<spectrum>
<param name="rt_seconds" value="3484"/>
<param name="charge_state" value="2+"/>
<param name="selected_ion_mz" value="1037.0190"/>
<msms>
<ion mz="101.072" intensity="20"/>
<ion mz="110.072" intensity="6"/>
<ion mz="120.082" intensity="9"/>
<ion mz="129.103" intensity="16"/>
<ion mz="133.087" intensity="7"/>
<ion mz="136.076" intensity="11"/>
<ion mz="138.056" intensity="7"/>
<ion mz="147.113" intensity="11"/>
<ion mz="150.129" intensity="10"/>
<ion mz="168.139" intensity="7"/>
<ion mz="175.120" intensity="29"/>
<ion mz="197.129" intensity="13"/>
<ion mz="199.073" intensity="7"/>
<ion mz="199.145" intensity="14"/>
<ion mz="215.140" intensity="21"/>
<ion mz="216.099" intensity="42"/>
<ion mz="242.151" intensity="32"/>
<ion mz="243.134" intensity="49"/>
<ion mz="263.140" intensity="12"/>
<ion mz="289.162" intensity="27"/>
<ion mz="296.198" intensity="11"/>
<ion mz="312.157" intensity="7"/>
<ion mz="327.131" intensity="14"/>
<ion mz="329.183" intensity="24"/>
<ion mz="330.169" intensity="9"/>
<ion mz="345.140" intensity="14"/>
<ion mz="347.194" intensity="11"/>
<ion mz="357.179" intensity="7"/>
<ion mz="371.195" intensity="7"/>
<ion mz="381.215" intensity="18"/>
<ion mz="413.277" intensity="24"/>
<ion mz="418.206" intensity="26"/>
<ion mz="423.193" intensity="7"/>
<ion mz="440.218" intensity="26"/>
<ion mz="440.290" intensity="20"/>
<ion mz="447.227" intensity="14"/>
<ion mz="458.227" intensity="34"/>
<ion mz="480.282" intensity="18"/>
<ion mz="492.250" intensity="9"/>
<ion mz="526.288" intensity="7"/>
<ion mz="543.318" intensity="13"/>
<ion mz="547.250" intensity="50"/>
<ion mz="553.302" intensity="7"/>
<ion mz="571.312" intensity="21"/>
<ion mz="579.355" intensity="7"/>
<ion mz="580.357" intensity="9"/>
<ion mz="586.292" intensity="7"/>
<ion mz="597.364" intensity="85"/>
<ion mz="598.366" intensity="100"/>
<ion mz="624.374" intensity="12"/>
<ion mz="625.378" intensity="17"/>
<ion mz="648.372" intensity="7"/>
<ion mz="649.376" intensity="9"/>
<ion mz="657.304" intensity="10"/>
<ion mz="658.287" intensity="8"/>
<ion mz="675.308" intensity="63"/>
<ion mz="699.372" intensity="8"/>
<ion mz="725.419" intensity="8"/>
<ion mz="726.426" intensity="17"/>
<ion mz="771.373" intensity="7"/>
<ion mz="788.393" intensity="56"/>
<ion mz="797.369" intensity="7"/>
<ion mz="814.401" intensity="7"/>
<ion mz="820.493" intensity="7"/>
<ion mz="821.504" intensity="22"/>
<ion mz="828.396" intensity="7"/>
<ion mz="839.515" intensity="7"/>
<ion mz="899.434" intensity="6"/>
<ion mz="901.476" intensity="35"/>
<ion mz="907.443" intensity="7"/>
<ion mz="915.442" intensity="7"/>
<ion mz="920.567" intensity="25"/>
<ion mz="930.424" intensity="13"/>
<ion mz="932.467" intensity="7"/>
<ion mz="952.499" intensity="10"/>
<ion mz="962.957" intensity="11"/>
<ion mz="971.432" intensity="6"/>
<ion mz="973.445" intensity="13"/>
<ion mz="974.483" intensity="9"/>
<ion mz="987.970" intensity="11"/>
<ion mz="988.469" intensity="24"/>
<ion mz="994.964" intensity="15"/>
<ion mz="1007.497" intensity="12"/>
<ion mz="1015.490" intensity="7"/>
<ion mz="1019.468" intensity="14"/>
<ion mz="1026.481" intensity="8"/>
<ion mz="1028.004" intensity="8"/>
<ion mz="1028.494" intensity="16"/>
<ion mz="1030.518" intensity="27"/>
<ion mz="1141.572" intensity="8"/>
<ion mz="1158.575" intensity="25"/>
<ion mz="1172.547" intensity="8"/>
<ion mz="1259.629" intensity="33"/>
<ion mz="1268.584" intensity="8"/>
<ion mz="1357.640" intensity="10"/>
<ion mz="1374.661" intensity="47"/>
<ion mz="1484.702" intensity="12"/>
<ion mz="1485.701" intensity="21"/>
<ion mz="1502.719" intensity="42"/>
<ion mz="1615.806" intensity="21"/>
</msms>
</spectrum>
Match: LESQLQDTQELLQEENR
Match confidence: 0.99
Modifications: none; Intensity explained: 55%; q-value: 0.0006; Protein's organism: Homo sapiens; Order not shown by the fragments: L1-E2
Identified fragments: 101.072 Imm-Q, 175.120 y1, 215.140 a2, 216.099 int. SQ, 242.151 int. QL, 243.134 b2, 289.162 y2, 312.157 b3-H2O, 327.131 int. ESQ-H2O, 329.183 int. SQL, 330.169 b3, 345.140 int. ESQ, 357.179 int. LQD, 371.195 int. QEL, 418.206 y3, 440.218 b4-H2O, 458.227 b4, 543.318 a5, 547.250 y4, 553.302 b5-H2O, 571.312 b5, 657.304 y5-H2O, 658.287 y5-NH3, 675.308 y5, 699.372 b6, 771.373 y6-NH3, 788.393 y6, 797.369 b7-NH3, 814.401 b7, 901.476 y7, 907.443 y15-NH3 2+, 915.442 b8, 1026.481 b9-NH3, 1028.004 prec-H2O 2+, 1028.494 prec-NH3 2+, 1030.518 y8, 1158.575 y9, 1172.547 b10, 1259.629 y10, 1357.640 y11-NH3, 1374.661 y11, 1484.702 y12-H2O, 1485.701 y12-NH3, 1502.719 y12, 1615.806 y13

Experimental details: The sample was obtained from Homo sapiens. Proteins were proteolysed with trypsin. Peptides were fragmented with HCD and the spectra were recorded on Q Exactive.